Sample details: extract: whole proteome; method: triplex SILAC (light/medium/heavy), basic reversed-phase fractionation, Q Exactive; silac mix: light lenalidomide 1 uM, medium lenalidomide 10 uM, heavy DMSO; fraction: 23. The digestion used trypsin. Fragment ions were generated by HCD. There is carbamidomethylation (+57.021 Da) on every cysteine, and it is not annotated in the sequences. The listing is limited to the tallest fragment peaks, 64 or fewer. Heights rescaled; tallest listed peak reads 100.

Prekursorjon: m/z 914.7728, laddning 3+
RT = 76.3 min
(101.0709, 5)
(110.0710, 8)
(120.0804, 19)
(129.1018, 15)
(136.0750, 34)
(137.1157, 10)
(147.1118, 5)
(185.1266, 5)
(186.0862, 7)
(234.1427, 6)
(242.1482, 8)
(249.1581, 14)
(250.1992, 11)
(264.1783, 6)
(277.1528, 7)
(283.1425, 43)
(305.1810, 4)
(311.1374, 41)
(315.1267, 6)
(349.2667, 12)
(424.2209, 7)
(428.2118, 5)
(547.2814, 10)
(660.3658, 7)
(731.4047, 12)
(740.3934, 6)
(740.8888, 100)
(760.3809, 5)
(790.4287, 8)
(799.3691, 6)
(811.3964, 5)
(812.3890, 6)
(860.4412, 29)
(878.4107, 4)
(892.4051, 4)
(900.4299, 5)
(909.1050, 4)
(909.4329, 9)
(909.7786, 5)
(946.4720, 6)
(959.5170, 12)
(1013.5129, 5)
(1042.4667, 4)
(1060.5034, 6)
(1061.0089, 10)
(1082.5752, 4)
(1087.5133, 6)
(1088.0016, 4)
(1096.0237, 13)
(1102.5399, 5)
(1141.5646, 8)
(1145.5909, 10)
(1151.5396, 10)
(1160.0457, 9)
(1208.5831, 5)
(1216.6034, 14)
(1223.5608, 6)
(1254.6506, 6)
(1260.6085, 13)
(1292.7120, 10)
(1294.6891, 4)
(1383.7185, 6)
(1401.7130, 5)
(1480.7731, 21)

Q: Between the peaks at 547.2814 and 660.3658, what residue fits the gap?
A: Taking the difference yields 113.0844, in agreement with leucine or isoleucine (L/I), residue mass 113.0841.

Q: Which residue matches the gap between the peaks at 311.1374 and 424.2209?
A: Delta = 113.0835; match: leucine or isoleucine (L/I) (residue mass 113.0841).

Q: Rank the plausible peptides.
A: YFLQANDQKDMKDWVEALNQASK
Est. probability: 0.99
Competing matches: none

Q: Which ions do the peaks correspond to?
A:
mz,ion
147.1118,y(1)
234.1427,y(2)
305.1810,y(3)
547.2814,y(5)
660.3658,y(6)
731.4047,y(7)
860.4412,y(8)
959.5170,y(9)
1145.5909,y(10)
1260.6085,y(11)
760.3809,y(13)^2+
1060.5034,y(18)^2+
1096.0237,y(19)^2+
1160.0457,y(20)^2+
1216.6034,y(21)^2+
811.3964,y(21)^3+
311.1374,b(2)
424.2209,b(3)
1223.5608,b(10)
799.3691,b(13)^2+
892.4051,b(14)^2+
129.1018,y(1)-H2O
1087.5133,y(19)-NH3^2+
1151.5396,y(20)-NH3^2+
283.1425,a(2)
909.1050,precursor-NH3^3+
185.1266,internal-AL
186.0862,internal-AN
242.1482,internal-LQ
428.2118,internal-EALN
101.0709,immonium Q
120.0804,immonium F
136.0750,immonium Y
909.4329,precursor-NH3^3+ isotope
1061.0089,y(18)^2+ isotope